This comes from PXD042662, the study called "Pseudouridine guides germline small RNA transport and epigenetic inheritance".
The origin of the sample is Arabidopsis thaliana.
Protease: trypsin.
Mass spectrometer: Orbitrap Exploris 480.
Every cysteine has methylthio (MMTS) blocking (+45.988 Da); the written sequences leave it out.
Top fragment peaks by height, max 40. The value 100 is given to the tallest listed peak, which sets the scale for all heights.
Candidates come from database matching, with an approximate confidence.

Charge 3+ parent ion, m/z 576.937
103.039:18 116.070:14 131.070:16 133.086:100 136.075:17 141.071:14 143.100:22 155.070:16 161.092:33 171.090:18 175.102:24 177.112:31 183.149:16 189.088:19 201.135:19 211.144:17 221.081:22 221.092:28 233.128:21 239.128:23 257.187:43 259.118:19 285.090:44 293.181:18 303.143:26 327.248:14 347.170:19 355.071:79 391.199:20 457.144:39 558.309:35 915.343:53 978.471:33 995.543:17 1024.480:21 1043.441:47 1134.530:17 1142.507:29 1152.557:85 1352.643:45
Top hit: TSTSPIVKSFNRNEC
Probability: 0.90
Modified residues: only the fixed ones
Molecular formula: C71H117N21O25S2
Share of listed intensity explained: 19%
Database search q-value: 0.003
Order not shown by the fragments: T1-S2, T3-S4, P5-I6, S9-C15
Explained peaks: 915.343 [y7]; 1043.441 [y8]; 1352.643 [y11]; 161.092 [a2]; 1142.507 [y9]; 189.088 [b2]